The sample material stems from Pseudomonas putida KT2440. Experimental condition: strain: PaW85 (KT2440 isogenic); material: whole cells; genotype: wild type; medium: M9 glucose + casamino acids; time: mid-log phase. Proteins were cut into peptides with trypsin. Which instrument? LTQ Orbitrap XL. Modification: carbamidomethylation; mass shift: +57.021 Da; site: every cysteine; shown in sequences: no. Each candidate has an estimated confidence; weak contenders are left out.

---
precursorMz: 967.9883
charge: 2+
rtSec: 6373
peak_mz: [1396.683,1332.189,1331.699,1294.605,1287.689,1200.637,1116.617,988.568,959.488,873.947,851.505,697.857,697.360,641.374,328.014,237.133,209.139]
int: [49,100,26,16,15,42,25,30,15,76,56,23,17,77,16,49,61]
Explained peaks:
ion	m/z
y5	641.374
y7	851.505
y15^2	873.947
parent-17^2	959.488
y8	988.568
y10	1200.637
y11	1287.689
b12	1294.605
Top candidate: TSPSQFSPDHPIPIQQR
Probability: 90%
Modifications: none
Molecular formula: C85H131N25O27
Bond coverage: 6 of 16
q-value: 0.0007
From protein: Transporter, NCS1 nucleoside transporter family (PP_4921, Q88DA6)
Protein positions: 2-18
Protein's organism: Pseudomonas putida
Residues whose order the peaks leave open: T1-S2, P3-F6, P8-D9, P11-I12, P13-R17